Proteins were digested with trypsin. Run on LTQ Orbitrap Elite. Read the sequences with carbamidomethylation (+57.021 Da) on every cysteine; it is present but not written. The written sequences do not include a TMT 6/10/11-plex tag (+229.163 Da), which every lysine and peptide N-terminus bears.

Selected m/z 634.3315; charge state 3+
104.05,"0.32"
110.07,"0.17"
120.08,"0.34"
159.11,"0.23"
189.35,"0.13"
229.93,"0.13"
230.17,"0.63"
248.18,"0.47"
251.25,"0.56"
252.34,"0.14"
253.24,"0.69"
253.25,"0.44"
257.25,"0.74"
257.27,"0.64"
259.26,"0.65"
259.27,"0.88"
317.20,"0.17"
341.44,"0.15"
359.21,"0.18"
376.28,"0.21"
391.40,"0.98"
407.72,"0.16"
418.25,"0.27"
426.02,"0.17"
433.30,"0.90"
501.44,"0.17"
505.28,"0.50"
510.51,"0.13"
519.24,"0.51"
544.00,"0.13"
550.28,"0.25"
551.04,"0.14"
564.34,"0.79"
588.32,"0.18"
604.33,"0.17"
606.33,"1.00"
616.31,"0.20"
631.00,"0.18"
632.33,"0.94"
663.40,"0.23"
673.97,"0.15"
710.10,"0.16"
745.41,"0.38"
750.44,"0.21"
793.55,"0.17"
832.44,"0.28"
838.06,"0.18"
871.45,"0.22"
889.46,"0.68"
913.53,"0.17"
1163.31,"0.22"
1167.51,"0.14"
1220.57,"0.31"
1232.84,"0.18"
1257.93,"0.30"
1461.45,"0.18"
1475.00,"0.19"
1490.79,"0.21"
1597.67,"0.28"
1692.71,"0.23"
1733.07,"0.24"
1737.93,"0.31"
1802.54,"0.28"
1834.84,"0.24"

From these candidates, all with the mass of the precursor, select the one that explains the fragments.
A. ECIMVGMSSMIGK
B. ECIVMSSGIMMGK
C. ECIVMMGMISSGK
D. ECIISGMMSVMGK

Pick D, ECIISGMMSVMGK.

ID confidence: 99%
Fragment ions: y1 +K (376.28); y2 +G (433.30); y3 +M (564.34); y4 +V (663.40); y5 +S (750.44); b1 +E (359.21); b2 +C (519.24); b3 +I (632.33); b4 +I (745.41); b5 +S (832.44); b6 +G (889.46); b6-18 (871.45); b9-18 (1220.57); a3 (604.33); imm M (104.05); intact tag (230.17)